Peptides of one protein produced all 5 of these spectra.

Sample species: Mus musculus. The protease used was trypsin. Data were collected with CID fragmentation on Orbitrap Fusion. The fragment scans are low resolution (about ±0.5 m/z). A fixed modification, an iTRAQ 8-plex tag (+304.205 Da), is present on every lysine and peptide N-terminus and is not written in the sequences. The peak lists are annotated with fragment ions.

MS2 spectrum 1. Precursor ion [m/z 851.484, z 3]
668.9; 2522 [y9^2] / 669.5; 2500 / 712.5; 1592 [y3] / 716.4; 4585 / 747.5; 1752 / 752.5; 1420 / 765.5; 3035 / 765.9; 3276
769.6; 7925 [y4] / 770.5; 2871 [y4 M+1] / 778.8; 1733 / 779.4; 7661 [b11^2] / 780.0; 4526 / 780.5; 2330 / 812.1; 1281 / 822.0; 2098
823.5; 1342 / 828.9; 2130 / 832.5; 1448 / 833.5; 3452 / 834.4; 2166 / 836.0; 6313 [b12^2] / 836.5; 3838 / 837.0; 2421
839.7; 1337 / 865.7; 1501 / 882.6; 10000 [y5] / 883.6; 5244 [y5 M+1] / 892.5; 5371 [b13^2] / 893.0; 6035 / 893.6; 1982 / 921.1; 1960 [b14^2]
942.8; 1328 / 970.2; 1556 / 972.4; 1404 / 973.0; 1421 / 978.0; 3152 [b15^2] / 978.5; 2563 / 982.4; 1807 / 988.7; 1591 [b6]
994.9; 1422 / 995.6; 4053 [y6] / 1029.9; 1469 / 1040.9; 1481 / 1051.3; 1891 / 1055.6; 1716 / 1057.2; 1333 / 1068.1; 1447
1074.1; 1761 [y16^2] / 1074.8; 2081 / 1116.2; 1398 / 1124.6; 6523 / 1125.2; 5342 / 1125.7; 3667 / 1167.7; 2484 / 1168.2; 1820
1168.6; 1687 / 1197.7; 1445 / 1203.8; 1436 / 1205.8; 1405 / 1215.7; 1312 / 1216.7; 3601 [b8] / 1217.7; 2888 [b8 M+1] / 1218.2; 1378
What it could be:
1) TGQLFHIDFGHILGNFK | very high

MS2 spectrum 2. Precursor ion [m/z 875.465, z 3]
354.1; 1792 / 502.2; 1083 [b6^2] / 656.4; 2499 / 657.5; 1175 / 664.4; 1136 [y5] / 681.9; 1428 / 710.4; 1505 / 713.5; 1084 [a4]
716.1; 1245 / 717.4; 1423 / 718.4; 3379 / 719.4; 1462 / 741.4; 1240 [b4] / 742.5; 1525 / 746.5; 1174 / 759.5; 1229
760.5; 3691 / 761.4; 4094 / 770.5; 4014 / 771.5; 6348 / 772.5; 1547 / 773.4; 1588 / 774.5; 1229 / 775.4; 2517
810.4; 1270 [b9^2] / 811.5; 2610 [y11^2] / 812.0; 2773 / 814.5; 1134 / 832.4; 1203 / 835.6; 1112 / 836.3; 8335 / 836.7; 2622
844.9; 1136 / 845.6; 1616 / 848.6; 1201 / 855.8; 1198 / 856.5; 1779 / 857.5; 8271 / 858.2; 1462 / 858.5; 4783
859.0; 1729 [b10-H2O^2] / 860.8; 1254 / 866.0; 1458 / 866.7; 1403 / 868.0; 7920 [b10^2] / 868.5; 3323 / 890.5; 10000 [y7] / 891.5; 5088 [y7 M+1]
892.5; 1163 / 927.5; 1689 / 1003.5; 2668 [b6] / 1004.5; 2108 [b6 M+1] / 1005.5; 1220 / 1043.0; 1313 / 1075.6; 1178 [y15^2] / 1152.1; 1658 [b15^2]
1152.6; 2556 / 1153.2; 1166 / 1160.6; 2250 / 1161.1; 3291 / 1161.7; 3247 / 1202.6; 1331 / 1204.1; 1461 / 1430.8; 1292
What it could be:
1) GLHEFDALKDPEVNEFR | very high

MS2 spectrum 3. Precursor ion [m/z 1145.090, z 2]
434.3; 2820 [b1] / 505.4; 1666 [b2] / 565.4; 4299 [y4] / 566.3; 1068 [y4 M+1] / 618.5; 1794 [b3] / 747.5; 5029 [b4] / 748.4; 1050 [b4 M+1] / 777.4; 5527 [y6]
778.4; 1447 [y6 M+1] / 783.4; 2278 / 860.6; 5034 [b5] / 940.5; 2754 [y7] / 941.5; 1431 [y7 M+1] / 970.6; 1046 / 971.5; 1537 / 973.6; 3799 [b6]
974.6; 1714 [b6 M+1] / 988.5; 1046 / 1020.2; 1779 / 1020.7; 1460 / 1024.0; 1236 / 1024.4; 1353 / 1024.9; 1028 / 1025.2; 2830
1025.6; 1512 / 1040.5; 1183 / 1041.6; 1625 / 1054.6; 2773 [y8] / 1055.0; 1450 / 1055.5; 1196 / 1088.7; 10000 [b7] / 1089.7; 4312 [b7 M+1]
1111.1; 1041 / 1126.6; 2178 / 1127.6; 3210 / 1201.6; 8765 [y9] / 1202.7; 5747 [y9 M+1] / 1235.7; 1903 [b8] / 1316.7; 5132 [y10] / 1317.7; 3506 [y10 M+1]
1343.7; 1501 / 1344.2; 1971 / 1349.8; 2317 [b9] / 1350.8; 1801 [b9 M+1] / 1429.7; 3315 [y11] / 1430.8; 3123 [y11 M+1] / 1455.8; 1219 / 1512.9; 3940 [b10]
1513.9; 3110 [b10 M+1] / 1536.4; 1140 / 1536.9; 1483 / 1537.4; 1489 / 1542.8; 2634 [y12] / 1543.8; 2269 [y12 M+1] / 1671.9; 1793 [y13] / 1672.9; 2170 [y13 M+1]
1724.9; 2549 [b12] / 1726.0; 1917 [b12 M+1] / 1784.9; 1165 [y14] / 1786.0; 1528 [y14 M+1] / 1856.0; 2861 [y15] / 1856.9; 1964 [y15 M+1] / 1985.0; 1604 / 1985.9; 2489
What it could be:
1) EALELLDFNYPDQYVR | very high

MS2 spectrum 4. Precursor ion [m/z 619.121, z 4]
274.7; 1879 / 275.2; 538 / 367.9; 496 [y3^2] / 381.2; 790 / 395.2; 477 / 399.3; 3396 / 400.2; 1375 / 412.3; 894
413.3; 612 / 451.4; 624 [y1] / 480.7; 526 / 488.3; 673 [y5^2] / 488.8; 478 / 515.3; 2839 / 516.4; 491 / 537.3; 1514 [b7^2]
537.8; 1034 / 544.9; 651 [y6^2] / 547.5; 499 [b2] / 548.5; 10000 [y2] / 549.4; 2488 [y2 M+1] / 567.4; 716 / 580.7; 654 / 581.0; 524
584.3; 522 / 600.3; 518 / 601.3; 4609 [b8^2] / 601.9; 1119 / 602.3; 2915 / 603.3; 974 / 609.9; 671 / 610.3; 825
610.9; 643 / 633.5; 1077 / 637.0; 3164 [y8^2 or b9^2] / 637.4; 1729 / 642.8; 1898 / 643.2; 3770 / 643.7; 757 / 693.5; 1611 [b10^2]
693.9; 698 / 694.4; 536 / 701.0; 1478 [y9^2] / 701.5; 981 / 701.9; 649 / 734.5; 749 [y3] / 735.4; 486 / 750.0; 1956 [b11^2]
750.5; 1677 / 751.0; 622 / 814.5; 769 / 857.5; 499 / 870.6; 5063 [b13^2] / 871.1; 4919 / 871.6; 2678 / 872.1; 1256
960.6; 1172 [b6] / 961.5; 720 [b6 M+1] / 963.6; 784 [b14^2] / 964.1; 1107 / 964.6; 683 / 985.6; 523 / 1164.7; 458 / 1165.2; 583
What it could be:
1) LEDVAQLQALLQIWPK | very high

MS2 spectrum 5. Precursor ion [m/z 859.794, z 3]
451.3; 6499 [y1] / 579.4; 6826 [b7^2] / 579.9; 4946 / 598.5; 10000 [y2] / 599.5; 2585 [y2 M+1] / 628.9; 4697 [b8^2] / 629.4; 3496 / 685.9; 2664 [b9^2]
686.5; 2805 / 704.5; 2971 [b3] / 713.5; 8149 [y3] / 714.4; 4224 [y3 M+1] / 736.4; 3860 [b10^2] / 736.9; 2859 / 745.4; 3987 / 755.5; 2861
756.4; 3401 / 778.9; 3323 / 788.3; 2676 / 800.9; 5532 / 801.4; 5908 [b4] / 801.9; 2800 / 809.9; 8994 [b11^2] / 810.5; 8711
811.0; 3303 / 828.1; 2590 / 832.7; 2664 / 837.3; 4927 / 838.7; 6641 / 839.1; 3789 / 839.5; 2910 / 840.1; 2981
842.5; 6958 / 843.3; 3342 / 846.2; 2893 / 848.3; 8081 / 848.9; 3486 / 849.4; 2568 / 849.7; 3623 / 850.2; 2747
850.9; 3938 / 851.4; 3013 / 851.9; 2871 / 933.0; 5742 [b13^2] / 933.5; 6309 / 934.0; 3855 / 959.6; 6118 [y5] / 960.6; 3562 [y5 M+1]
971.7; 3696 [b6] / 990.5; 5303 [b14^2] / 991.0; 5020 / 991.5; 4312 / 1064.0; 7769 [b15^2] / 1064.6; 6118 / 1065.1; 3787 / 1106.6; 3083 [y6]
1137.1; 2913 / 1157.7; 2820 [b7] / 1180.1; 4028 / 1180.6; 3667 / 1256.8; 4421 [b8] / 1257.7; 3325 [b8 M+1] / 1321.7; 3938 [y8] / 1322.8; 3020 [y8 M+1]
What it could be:
1) VHYPVAWVNTM[Oxidation]VFDFK | very high

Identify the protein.
Phosphatidylinositol 4,5-bisphosphate 3-kinase catalytic subunit beta isoform (Pik3cb, Q8BTI9).

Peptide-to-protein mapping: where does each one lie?
GLHEFDALKDPEVNEFR (127-143), VHYPVAWVNTMVFDFK (428-443), LEDVAQLQALLQIWPK (579-594), EALELLDFNYPDQYVR (599-614), TGQLFHIDFGHILGNFK (924-940).

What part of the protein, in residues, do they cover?
82 of the 1064 residues, or 8%.